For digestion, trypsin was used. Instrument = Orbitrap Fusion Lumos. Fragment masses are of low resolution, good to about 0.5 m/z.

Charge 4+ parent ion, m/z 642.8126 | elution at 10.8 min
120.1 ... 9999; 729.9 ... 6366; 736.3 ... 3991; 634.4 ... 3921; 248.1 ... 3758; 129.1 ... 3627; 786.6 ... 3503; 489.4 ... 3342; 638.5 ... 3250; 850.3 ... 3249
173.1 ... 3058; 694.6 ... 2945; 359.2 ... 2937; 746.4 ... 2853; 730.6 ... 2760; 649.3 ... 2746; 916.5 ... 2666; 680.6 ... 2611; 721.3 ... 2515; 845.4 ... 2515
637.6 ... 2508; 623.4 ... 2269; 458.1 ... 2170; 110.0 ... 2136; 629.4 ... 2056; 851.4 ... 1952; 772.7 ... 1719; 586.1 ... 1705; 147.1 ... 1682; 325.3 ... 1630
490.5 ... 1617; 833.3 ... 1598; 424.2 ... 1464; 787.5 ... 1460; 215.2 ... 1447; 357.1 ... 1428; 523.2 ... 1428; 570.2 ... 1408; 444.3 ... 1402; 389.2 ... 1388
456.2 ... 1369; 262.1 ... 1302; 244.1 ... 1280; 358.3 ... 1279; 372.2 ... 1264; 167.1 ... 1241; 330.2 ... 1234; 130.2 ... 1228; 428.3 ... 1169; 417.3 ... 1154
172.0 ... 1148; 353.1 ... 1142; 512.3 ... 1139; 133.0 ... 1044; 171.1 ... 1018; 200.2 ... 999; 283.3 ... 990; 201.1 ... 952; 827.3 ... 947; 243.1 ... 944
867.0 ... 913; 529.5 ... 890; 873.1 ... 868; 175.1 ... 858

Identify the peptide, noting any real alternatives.
KDLC[Carbamidomethyl]STNGGFGHLAIFNSC[Carbamidomethyl]LQTK
Conf.: 99%

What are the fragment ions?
[(147.1, "y1"), (248.1, "y2"), (489.4, "y4"), (649.3, "y5"), (325.3, "y5++"), (736.3, "y6"), (850.3, "y7"), (244.1, "b2"), (357.1, "b3"), (353.1, "b6++"), (694.6, "b13++"), (729.9, "b14++"), (786.6, "b15++"), (129.1, "y1-H2O"), (359.2, "y3-NH3"), (833.3, "y7-NH3"), (638.5, "parent-H2O++++"), (110.0, "imm H"), (120.1, "imm F"), (851.4, "y7 M+1")]

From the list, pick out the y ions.
y1, y2, y4, y5, y6 and y7.

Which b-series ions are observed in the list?
b2, b3, b6, b13, b14 and b15.

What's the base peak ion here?
m/z 120.1 is imm F: the immonium ion of phenylalanine.